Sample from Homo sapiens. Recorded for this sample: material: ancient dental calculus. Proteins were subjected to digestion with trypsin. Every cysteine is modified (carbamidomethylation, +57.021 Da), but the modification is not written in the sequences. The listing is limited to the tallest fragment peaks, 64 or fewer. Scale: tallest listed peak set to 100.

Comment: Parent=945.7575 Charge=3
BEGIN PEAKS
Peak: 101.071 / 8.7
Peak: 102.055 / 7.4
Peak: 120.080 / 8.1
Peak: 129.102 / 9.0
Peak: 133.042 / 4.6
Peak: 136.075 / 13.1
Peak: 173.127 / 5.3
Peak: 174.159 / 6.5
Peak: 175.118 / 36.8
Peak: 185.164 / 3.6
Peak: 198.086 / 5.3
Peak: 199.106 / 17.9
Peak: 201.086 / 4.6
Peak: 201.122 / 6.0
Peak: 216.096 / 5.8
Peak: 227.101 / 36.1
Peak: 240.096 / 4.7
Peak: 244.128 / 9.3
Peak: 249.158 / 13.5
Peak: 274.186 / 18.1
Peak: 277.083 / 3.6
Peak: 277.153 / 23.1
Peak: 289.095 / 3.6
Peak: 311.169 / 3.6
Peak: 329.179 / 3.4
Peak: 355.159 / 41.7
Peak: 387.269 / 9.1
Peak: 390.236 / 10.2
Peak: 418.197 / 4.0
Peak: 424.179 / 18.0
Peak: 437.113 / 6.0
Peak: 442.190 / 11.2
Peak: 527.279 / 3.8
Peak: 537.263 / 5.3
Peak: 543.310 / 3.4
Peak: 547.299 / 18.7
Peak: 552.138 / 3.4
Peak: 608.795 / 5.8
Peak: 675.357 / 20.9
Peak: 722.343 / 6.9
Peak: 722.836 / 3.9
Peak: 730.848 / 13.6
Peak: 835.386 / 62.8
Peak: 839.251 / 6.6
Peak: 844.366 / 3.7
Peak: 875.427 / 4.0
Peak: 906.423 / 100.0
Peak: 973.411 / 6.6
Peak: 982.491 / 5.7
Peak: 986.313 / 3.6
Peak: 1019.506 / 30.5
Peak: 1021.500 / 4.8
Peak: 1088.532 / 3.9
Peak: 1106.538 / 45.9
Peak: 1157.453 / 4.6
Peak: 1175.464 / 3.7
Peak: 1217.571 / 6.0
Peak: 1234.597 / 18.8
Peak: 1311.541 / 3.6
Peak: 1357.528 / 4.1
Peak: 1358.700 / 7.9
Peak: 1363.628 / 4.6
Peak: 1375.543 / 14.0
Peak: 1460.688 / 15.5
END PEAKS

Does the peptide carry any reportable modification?
Yes. What should be reported: oxidation on M6 and deamidation on N8.

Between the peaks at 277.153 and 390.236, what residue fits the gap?
The observed gap, 113.083, agrees with the residue mass of leucine or isoleucine (L/I), 113.084.

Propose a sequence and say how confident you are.
1) YLLFCM[Oxidation]EN[Deamidated]SAEPEQSLACQCLVR | 95%

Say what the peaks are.
906.423 → y7
835.386 → y6
1106.538 → y9
355.159 → internal PEQ
175.118 → y1
227.101 → internal EP
1019.506 → y8
277.153 → b2
675.357 → y5
1234.597 → y10
547.299 → y4
274.186 → y2
199.106 → internal EP-CO
1460.688 → y12
1375.543 → b11
730.848 → y12 2+
249.158 → a2
136.075 → imm Y
442.190 → internal PEQS
390.236 → b3
387.269 → y3
101.071 → imm Q
120.080 → imm F
102.055 → imm E
973.411 → b7
437.113 → internal CM[Oxidation]E
201.122 → internal SL
1217.571 → y10-NH3
216.096 → internal QS
608.795 → y10-H2O 2+
198.086 → internal QS-H2O
173.127 → internal SL-CO
1157.453 → b9-H2O
1363.628 → y11
133.042 → imm C(cam)
201.086 → internal AE
1357.528 → b11-H2O
418.197 → y6 2+
1088.532 → y9-H2O
844.366 → b6
1175.464 → b9
277.083 → internal M[Oxidation]E
289.095 → internal CQ
1311.541 → b11-CH4SO
311.169 → internal QSL-H2O
329.179 → internal QSL
552.138 → internal CM[Oxidation]EN[Deamidated]

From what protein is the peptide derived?
Beta-lactoglobulin (LGB, P02754, Bos taurus), residues 118 to 140.

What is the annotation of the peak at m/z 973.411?
m/z 973.411 is assigned as b7, that is, the first 7 residues (YLLFCME), charge 1+.

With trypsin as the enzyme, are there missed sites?
Missed cleavages: none.